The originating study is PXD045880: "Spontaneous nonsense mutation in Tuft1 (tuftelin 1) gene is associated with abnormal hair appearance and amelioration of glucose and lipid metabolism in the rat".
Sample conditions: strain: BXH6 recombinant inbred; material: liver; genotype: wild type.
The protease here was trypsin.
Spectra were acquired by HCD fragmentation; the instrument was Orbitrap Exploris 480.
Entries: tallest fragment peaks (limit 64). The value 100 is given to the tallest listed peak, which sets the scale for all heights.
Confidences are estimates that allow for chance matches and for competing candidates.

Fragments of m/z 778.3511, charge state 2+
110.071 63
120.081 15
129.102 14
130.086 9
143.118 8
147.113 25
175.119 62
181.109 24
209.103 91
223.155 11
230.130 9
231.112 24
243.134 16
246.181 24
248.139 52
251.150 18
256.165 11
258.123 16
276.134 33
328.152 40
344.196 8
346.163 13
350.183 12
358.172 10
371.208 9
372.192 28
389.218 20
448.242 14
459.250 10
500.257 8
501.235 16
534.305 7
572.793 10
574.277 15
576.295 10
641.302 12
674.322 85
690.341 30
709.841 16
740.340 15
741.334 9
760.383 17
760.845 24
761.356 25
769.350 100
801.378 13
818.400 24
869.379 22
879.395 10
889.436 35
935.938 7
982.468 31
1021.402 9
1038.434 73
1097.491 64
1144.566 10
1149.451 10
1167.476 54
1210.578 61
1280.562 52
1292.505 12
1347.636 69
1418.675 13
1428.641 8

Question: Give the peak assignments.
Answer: y1 +K (147.113); y2 +V (246.181); y4 +SD (448.242); y5 +Q (576.295); y6 +N (690.341); y7 +Q (818.400); y8 +A (889.436); y9 +C(mmts) (1038.434); y10 +E (1167.476); y11 +L (1280.562); b2 +QF (276.134); b3 +L (389.218); y1-H2O (129.102); y1-NH3 (130.086); y7-NH3 (801.378); y9-NH3 (1021.402); b2-H2O (258.123); b3-H2O (371.208); b3-NH3 (372.192); b4-NH3 (501.235); b11-H2O (1292.505); a2 (248.139); int(LE) (243.134); F immonium (120.081)

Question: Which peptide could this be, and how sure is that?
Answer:
- QFLEC(mmts)AQNQSDVK - 99%

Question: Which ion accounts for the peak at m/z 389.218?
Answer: At m/z 389.218: b3, corresponding to the first 3 residues (QFL), charge 1+.

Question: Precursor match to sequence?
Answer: Calc. m/z 778.3476, error +4.5 ppm.

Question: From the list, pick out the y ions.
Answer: y1, y2, y4, y5, y6, y7, y8, y9, y10 and y11.